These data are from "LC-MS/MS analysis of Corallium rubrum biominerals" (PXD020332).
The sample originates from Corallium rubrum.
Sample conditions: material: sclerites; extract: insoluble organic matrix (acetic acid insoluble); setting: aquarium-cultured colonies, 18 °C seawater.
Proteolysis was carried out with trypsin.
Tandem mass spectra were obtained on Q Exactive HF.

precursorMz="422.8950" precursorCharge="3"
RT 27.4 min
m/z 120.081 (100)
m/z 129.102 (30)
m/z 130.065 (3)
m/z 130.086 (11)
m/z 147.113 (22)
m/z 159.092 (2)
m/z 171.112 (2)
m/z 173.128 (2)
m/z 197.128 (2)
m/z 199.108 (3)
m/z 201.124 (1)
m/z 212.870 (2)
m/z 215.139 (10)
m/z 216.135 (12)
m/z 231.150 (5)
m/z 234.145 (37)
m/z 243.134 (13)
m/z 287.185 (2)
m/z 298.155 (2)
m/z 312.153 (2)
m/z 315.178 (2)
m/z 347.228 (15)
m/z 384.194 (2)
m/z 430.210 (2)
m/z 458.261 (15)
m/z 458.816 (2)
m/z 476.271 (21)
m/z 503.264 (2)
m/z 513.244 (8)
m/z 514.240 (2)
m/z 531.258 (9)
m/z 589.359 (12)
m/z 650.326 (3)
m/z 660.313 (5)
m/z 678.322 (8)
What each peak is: y1 at 147.113; y2 at 234.145; y3 at 347.228; y4 at 476.271; y5 at 589.359; b2 at 315.178; b3 at 430.210; b4 at 531.258; b5 at 678.322; y1-H2O at 129.102; y1-NH3 at 130.086; y2-H2O at 216.135; y4-H2O at 458.261; b2-NH3 at 298.155; b4-H2O at 513.244; b4-NH3 at 514.240; b5-H2O at 660.313; a2 at 287.185; a4 at 503.264; a5 at 650.326; int. LS-CO at 173.128; int. LS at 201.124; int. IE-CO at 215.139; int. IE at 243.134; imm. F at 120.081; imm. W at 159.092
Best candidate: KWN(deam)TFIELSK
Assignment confidence: near certain
Error: -1.9 ppm; Cleavages seen: 8 of 9; Precursor neutral mass: 1265.663 Da